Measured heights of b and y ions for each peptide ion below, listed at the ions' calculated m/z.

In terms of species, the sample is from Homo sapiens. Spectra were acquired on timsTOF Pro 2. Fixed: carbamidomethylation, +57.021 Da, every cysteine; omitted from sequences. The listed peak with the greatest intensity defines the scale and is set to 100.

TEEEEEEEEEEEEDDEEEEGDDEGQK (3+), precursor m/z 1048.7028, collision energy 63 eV
<peaks>
(1881.663) 9 "y(16)"
(1880.620) 12 "b(15)"
(1765.593) 3 "b(14)"
(1752.620) 27 "y(15)"
(1650.566) 9 "b(13)"
(1623.578) 4 "y(14)"
(1521.523) 6 "b(12)"
(1494.535) 11 "y(13)"
(1392.481) 43 "b(11)"
(1379.508) 11 "y(12)"
(1328.463) 11 "y(22)++"
(1264.481) 7 "y(11)"
(1263.942) 7 "y(21)++"
(1263.438) 23 "b(10)"
(1199.420) 25 "y(20)++"
(1135.439) 26 "y(10)"
(1134.899) 16 "y(19)++"
(1134.396) 12 "b(9)"
(1070.378) 17 "y(18)++"
(1006.396) 49 "y(9)"
(1005.856) 10 "y(17)++"
(1005.353) 28 "b(8)"
(941.335) 17 "y(16)++"
(877.353) 73 "y(8)"
(876.814) 28 "y(15)++"
(876.310) 57 "b(7)"
(812.292) 23 "y(14)++"
(748.311) 100 "y(7)"
(747.771) 34 "y(13)++"
(747.268) 32 "b(6)"
(691.289) 21 "y(6)"
(690.258) 16 "y(12)++"
(632.744) 22 "y(11)++"
(618.225) 61 "b(5)"
(576.262) 35 "y(5)"
(568.223) 29 "y(10)++"
(503.702) 19 "y(9)++"
(489.183) 39 "b(4)"
(461.235) 35 "y(4)"
(360.140) 55 "b(3)"
(332.193) 43 "y(3)"
(275.171) 20 "y(2)"
(231.098) 54 "b(2)"
</peaks>

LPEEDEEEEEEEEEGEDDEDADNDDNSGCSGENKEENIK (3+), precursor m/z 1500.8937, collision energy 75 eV
<peaks>
(1959.213) 46 "y(34)++"
(1636.606) 36 "y(29)++"
(1616.597) 22 "b(13)"
(1487.554) 24 "b(12)"
(1378.521) 75 "y(25)++"
(1229.469) 34 "b(10)"
(1227.975) 72 "y(22)++"
(1105.941) 62 "y(20)++"
(1048.427) 67 "y(19)++"
(1012.909) 43 "y(18)++"
(971.384) 50 "b(8)"
(955.395) 78 "y(17)++"
(898.374) 59 "y(16)++"
(874.463) 17 "y(7)"
(842.341) 30 "b(7)"
(840.860) 72 "y(15)++"
(783.347) 45 "y(14)++"
(760.420) 49 "y(6)"
(726.325) 44 "y(13)++"
(713.299) 37 "b(6)"
(682.809) 50 "y(12)++"
(654.298) 100 "y(11)++"
(632.325) 40 "y(5)"
(584.256) 50 "b(5)"
(530.767) 76 "y(9)++"
(503.282) 96 "y(4)"
(374.240) 62 "y(3)"
(211.144) 34 "b(2)"
</peaks>

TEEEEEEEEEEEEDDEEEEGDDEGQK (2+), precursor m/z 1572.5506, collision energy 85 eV
<peaks>
(1881.663) 11 "y(16)"
(1765.593) 17 "b(14)"
(1752.620) 4 "y(15)"
(1650.566) 16 "b(13)"
(1623.578) 21 "y(14)"
(1521.523) 13 "b(12)"
(1494.535) 27 "y(13)"
(1392.481) 17 "b(11)"
(1379.508) 20 "y(12)"
(1264.481) 9 "y(11)"
(1263.438) 27 "b(10)"
(1135.439) 13 "y(10)"
(1134.396) 12 "b(9)"
(1006.396) 25 "y(9)"
(1005.353) 48 "b(8)"
(877.353) 65 "y(8)"
(876.310) 41 "b(7)"
(748.311) 94 "y(7)"
(747.268) 100 "b(6)"
(691.289) 34 "y(6)"
(618.225) 92 "b(5)"
(576.262) 46 "y(5)"
(489.183) 52 "b(4)"
(461.235) 56 "y(4)"
(360.140) 50 "b(3)"
(332.193) 60 "y(3)"
(275.171) 5 "y(2)"
(231.098) 38 "b(2)"
</peaks>

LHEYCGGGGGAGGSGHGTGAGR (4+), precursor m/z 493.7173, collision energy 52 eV
<peaks>
(1155.525) 56 "y(15)"
(899.372) 34 "b(21)++"
(543.256) 100 "b(4)"
(530.219) 39 "b(11)++"
(466.190) 72 "b(9)++"
(328.167) 79 "y(7)++"
</peaks>

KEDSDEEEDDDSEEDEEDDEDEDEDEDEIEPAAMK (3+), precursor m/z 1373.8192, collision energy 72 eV
<peaks>
(1987.172) 1 "b(34)++"
(1979.755) 2 "y(17)"
(1931.656) 3 "y(33)++"
(1921.652) 3 "b(33)++"
(1896.626) 1 "b(16)"
(1886.134) 4 "b(32)++"
(1864.728) 1 "y(16)"
(1830.627) 3 "y(31)++"
(1802.089) 5 "b(30)++"
(1773.113) 5 "y(30)++"
(1767.583) 4 "b(15)"
(1737.567) 3 "b(29)++"
(1735.685) 3 "y(15)"
(1708.592) 4 "y(29)++"
(1681.025) 2 "b(28)++"
(1652.557) 3 "b(14)"
(1644.071) 1 "y(28)++"
(1620.658) 4 "y(14)"
(1616.504) 2 "b(27)++"
(1579.550) 2 "y(27)++"
(1558.990) 5 "b(26)++"
(1523.514) 4 "b(13)"
(1522.036) 1 "y(26)++"
(1494.469) 4 "b(25)++"
(1491.616) 2 "y(13)"
(1464.523) 4 "y(25)++"
(1436.956) 3 "b(24)++"
(1407.009) 4 "y(24)++"
(1394.471) 1 "b(12)"
(1376.589) 5 "y(12)"
(1372.434) 2 "b(23)++"
(1314.921) 4 "b(22)++"
(1307.439) 5 "b(11)"
(1298.972) 5 "y(22)++"
(1250.400) 4 "b(21)++"
(1247.546) 7 "y(11)"
(1234.450) 1 "y(21)++"
(1192.886) 4 "b(20)++"
(1192.412) 8 "b(10)"
(1176.937) 3 "y(20)++"
(1132.519) 12 "y(10)"
(1112.416) 4 "y(19)++"
(1077.385) 7 "b(9)"
(1070.851) 5 "b(18)++"
(1047.894) 5 "y(18)++"
(1013.338) 3 "b(17)++"
(1003.477) 16 "y(9)"
(990.381) 3 "y(17)++"
(962.359) 15 "b(8)"
(948.817) 7 "b(16)++"
(932.867) 1 "y(16)++"
(888.450) 10 "y(8)"
(884.295) 3 "b(15)++"
(833.316) 14 "b(7)"
(826.782) 6 "b(14)++"
(759.407) 3 "y(7)"
(704.273) 12 "b(6)"
(697.739) 6 "b(12)++"
(654.223) 6 "b(11)++"
(646.323) 34 "y(6)"
(575.231) 17 "b(5)"
(539.196) 7 "b(9)++"
(517.280) 100 "y(5)"
(460.204) 2 "b(4)"
(420.228) 10 "y(4)"
(373.172) 3 "b(3)"
(349.190) 17 "y(3)"
(278.153) 16 "y(2)"
(258.145) 4 "b(2)"
</peaks>

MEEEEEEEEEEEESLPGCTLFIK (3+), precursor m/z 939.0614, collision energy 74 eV
<peaks>
(1551.516) 6 "b(12)"
(1522.746) 6 "y(13)"
(1422.474) 12 "b(11)"
(1393.703) 14 "y(12)"
(1293.431) 22 "b(10)"
(1264.661) 25 "y(11)"
(1164.389) 40 "b(9)"
(1135.618) 31 "y(10)"
(1048.586) 6 "y(9)"
(1035.346) 45 "b(8)"
(935.502) 88 "y(8)"
(906.303) 52 "b(7)"
(838.449) 23 "y(7)"
(781.428) 28 "y(6)"
(777.261) 48 "b(6)"
(697.355) 17 "y(12)++"
(648.218) 17 "b(5)"
(621.397) 28 "y(5)"
(568.313) 31 "y(10)++"
(520.349) 14 "y(4)"
(519.176) 30 "b(4)"
(468.255) 46 "y(8)++"
(407.265) 25 "y(3)"
(390.133) 100 "b(3)"
(261.090) 43 "b(2)"
(260.197) 30 "y(2)"
</peaks>

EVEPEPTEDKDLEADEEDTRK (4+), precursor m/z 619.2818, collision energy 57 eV
<peaks>
(1692.756) 8 "y(14)"
(1448.686) 24 "y(12)"
(1320.591) 15 "y(11)"
(1205.564) 21 "y(10)"
(1092.480) 38 "y(9)"
(1026.426) 15 "b(9)"
(963.438) 32 "y(8)"
(945.932) 23 "y(16)++"
(897.405) 16 "y(15)++"
(892.401) 31 "y(7)"
(849.373) 25 "b(15)++"
(777.374) 84 "y(6)"
(756.341) 38 "b(13)++"
(660.799) 30 "y(11)++"
(648.331) 20 "y(5)"
(584.256) 14 "b(5)"
(519.289) 40 "y(4)"
(482.223) 41 "y(8)++"
(404.262) 100 "y(3)"
(358.161) 24 "b(3)"
(324.669) 31 "y(5)++"
(303.214) 26 "y(2)"
(229.118) 23 "b(2)"
</peaks>

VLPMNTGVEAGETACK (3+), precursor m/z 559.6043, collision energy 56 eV
<peaks>
(1236.552) 20 "y(12)"
(1122.510) 47 "y(11)"
(1021.462) 20 "y(10)"
(964.440) 23 "y(9)"
(865.372) 35 "y(8)"
(812.433) 22 "b(8)"
(736.329) 39 "y(7)"
(713.365) 38 "b(7)"
(665.292) 38 "y(6)"
(608.271) 31 "y(5)"
(479.228) 88 "y(4)"
(378.181) 34 "y(3)"
(307.143) 100 "y(2)"
</peaks>

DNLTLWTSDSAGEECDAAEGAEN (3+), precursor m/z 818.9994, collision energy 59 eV
<peaks>
(1133.511) 63 "b(10)"
(936.336) 32 "y(9)"
(743.372) 15 "b(6)"
(661.279) 31 "y(7)"
(590.242) 76 "y(6)"
(519.205) 38 "y(5)"
(444.209) 75 "b(4)"
(390.162) 76 "y(4)"
(343.161) 100 "b(3)"
(262.103) 91 "y(2)"
</peaks>

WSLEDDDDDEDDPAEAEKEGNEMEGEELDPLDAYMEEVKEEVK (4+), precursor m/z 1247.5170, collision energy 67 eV
<peaks>
(1852.721) 13 "b(33)++"
(1747.609) 14 "b(15)"
(1685.247) 20 "y(29)++"
(1679.820) 11 "y(14)"
(1654.621) 34 "b(29)++"
(1618.566) 30 "b(14)"
(1585.207) 26 "y(27)++"
(1469.683) 6 "y(12)"
(1450.476) 22 "b(12)"
(1392.117) 25 "y(24)++"
(1383.012) 30 "b(24)++"
(1354.656) 11 "y(11)"
(1318.490) 31 "b(23)++"
(1283.619) 30 "y(10)"
(1242.064) 21 "y(21)++"
(1220.423) 5 "b(10)"
(1131.427) 58 "b(20)++"
(1120.555) 26 "y(9)"
(1112.022) 34 "y(19)++"
(1102.917) 22 "b(19)++"
(1091.380) 5 "b(9)"
(1018.990) 34 "y(17)++"
(989.515) 36 "y(8)"
(976.353) 26 "b(8)"
(954.469) 39 "y(16)++"
(897.927) 25 "y(15)++"
(861.326) 24 "b(7)"
(860.472) 34 "y(7)"
(840.413) 32 "y(14)++"
(746.299) 33 "b(6)"
(735.345) 35 "y(12)++"
(731.430) 31 "y(6)"
(677.832) 34 "y(11)++"
(642.313) 51 "y(10)++"
(632.361) 100 "y(5)"
(631.272) 29 "b(5)"
(560.781) 45 "y(9)++"
(516.245) 5 "b(4)"
(504.266) 41 "y(4)"
(495.261) 39 "y(8)++"
(387.203) 16 "b(3)"
(375.224) 25 "y(3)"
(274.119) 42 "b(2)"
(246.181) 36 "y(2)"
</peaks>

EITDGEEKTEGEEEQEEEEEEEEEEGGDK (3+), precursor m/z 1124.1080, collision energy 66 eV
<peaks>
(1962.793) 8 "b(17)"
(1923.710) 14 "y(16)"
(1833.751) 9 "b(16)"
(1794.667) 20 "y(15)"
(1704.708) 21 "b(15)"
(1666.609) 44 "y(14)"
(1612.606) 9 "b(28)++"
(1576.650) 25 "b(14)"
(1564.595) 20 "y(27)++"
(1555.092) 26 "b(27)++"
(1537.566) 19 "y(13)"
(1526.581) 31 "b(26)++"
(1514.071) 19 "y(26)++"
(1498.071) 4 "b(25)++"
(1456.558) 12 "y(25)++"
(1447.607) 17 "b(13)"
(1433.549) 17 "b(24)++"
(1408.523) 29 "y(12)"
(1369.028) 40 "b(23)++"
(1363.526) 19 "y(23)++"
(1318.564) 43 "b(12)"
(1304.507) 22 "b(22)++"
(1299.005) 22 "y(22)++"
(1279.481) 39 "y(11)"
(1239.986) 18 "b(21)++"
(1189.522) 18 "b(11)"
(1175.464) 20 "b(20)++"
(1150.438) 38 "y(10)"
(1132.500) 44 "b(10)"
(1119.912) 24 "y(19)++"
(1110.943) 35 "b(19)++"
(1046.422) 36 "b(18)++"
(1026.880) 29 "y(17)++"
(1021.396) 74 "y(9)"
(1003.458) 41 "b(9)"
(981.900) 27 "b(17)++"
(962.359) 28 "y(16)++"
(917.379) 45 "b(16)++"
(902.410) 37 "b(8)"
(897.837) 16 "y(15)++"
(892.353) 70 "y(8)"
(852.858) 58 "b(15)++"
(833.808) 24 "y(14)++"
(788.828) 33 "b(14)++"
(774.315) 23 "b(7)"
(769.287) 29 "y(13)++"
(763.310) 99 "y(7)"
(724.307) 37 "b(13)++"
(704.765) 32 "y(12)++"
(659.786) 26 "b(12)++"
(645.273) 14 "b(6)"
(640.244) 18 "y(11)++"
(634.268) 100 "y(6)"
(575.723) 29 "y(10)++"
(516.230) 27 "b(5)"
(505.225) 99 "y(5)"
(459.209) 33 "b(4)"
(376.183) 88 "y(4)"
(344.182) 26 "b(3)"
(319.161) 46 "y(3)"
(262.140) 48 "y(2)"
(243.134) 44 "b(2)"
</peaks>